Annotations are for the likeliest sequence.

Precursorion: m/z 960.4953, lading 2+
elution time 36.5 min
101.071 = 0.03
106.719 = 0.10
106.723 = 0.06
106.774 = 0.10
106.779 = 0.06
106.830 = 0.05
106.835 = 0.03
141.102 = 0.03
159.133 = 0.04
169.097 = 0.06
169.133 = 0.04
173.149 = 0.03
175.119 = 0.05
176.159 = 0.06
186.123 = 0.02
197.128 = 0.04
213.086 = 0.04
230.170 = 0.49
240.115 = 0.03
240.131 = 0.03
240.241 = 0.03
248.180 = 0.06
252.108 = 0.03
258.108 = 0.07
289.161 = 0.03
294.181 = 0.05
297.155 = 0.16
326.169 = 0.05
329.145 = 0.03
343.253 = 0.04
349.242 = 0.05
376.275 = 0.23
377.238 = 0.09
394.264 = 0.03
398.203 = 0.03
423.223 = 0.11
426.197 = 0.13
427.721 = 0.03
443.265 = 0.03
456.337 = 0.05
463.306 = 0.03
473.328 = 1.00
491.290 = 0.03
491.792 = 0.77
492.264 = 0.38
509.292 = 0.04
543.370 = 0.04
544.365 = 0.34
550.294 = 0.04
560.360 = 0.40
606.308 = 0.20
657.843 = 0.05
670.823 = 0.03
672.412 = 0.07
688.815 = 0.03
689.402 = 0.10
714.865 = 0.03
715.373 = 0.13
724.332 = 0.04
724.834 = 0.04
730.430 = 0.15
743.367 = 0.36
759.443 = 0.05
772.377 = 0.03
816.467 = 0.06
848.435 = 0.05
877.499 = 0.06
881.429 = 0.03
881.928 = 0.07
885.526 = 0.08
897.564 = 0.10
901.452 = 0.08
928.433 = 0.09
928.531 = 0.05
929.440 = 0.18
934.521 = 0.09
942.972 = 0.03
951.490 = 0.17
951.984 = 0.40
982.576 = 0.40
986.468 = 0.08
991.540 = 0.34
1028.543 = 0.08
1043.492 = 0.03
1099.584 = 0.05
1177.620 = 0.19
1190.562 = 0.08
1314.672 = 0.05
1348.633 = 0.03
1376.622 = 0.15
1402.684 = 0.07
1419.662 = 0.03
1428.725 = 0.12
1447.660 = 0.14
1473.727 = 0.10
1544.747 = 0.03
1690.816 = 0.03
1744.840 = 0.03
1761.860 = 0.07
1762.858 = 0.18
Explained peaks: 141.102 [AP-CO internal]; 169.097 [AP internal]; 230.170 [cleaved tag]; 252.108 [NH internal]; 258.108 [GEA internal]; 349.242 [a1]; 376.275 [y1]; 377.238 [b1]; 473.328 [y2]; 492.264 [b2]; 544.365 [y3]; 606.308 [b3]; 657.843 [y10++]; 688.815 [b10++]; 714.865 [y11++]; 715.373 [a4]; 724.332 [b11++]; 724.834 [b11++ iso1]; 730.430 [y5]; 743.367 [b4]; 772.377 [y12++]; 877.499 [y6]; 901.452 [a5]; 929.440 [b5]; 934.521 [y7]; 951.490 [prec-H2O++]; 951.984 [prec-NH3++]; 986.468 [b6]; 991.540 [y8]; 1043.492 [b7]; 1177.620 [y9]; 1190.562 [b8]; 1314.672 [y10]; 1348.633 [a10]; 1376.622 [b10]; 1419.662 [a11]; 1428.725 [y11]; 1447.660 [b11]
Best match: [+229.1629]-FDNHWGGFGEAPK[+229.1629] [99%]
Modified residues: a TMT 6/10/11-plex tag on the N-terminus and a TMT 6/10/11-plex tag on K13; Error: +1.5 ppm; Residues the ladder does not order: G9-E10
Further peaks fit a co-eluting peptide: [+229.1629]-ILSESGPDASTDAPAQEPPVEPSK[+229.1629], 3+, precursor 960.84. Ions: 456.337 [b2]; 463.306 [y2]; 543.370 [b3]; 560.360 [y3]; 672.412 [b4]; 689.402 [y4]; 759.443 [b5]; 816.467 [b6]; 885.526 [y6]; 982.576 [y7]; 1028.543 [b8]; 1099.584 [b9]; 1402.684 [b12]; 1473.727 [b13]

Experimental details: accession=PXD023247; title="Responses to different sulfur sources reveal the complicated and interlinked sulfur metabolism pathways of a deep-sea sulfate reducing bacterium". In terms of species, the sample is from Oceanidesulfovibrio marinus. Sample conditions: run type: fraction series; strain: CS1; material: cells. The protease here was trypsin. MS2 spectra: HCD, acquired on Q Exactive Plus.